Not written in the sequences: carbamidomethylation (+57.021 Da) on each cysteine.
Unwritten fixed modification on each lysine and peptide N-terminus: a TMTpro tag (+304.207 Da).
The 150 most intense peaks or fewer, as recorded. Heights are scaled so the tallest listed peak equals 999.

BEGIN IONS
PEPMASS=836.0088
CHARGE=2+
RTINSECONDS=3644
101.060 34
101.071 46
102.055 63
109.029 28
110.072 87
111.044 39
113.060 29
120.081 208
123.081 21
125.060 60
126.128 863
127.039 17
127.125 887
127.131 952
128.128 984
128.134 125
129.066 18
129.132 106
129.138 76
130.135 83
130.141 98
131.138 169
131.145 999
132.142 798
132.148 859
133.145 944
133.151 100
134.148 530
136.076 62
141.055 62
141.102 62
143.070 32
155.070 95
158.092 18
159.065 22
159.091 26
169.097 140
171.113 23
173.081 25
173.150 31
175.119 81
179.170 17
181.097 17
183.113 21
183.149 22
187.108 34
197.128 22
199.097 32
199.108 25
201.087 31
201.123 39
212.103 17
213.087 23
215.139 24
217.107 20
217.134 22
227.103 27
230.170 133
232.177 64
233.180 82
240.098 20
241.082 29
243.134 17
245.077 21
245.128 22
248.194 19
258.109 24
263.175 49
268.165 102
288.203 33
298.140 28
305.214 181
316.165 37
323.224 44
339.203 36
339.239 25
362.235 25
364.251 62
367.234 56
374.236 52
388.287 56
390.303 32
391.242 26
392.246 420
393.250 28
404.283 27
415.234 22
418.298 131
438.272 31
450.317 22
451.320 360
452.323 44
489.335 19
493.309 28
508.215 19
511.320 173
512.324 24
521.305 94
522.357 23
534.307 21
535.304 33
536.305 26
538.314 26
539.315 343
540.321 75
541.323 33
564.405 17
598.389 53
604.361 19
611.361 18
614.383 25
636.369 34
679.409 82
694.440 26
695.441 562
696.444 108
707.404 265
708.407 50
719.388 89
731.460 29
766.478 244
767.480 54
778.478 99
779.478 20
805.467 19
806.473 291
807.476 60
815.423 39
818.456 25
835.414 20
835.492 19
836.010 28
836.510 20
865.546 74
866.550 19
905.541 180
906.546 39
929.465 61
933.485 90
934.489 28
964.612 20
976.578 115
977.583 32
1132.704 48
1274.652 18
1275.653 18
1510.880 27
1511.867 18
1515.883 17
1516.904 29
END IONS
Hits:
  SFPAVVAPFK (prob. 99%)
Precursor mass error: -1.3 ppm
Explained intensity: 81%
Backbone bonds with an ion: 9 of 9
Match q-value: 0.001
Protein's organism: Homo sapiens
Precursor neutral mass: 1670.003 Da
Ions assigned: 120.081 Imm-F, 126.128 reporter ion, 127.125 reporter ion, 127.131 reporter ion, 128.128 reporter ion, 128.134 reporter ion, 129.132 reporter ion, 129.138 reporter ion, 130.135 reporter ion, 130.141 reporter ion, 131.138 reporter ion, 131.145 reporter ion, 132.142 reporter ion, 132.148 reporter ion, 133.145 reporter ion, 133.151 reporter ion, 134.148 reporter ion, 141.102 int(PA-CO), 169.097 int(PA), 171.113 int(AV), 217.134 int(FP-CO), 245.128 int(FP), 268.165 int(PAV), 305.214 cleaved tag, 316.165 int(FPA), 364.251 a1, 367.234 int(PAVV), 392.246 b1, 393.250 b1 isotope, 415.234 int(FPAV), 438.272 int(PAVVA), 451.320 y1, 452.323 y1 isotope, 511.320 a2, 512.324 a2 isotope, 521.305 b2-H2O, 539.315 b2, 540.321 b2 isotope, 541.323 b2 2nd isotope, 598.389 y2, 636.369 b3, 679.409 a4, 695.441 y3, 696.444 y3 isotope, 707.404 b4, 708.407 b4 isotope, 766.478 y4, 767.480 y4 isotope, 778.478 a5, 779.478 a5 isotope, 806.473 b5, 807.476 b5 isotope, 836.010 prec^2, 836.510 prec^2 isotope, 865.546 y5, 866.550 y5 isotope, 905.541 b6, 906.546 b6 isotope, 964.612 y6, 976.578 b7, 977.583 b7 isotope, 1132.704 y8

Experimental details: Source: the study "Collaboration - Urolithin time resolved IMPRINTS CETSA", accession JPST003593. The sample originates from Homo sapiens. Conditions of this sample: strain: HEK293; material: cells; fraction: 2. Digest: trypsin. Setup: Q Exactive, HCD.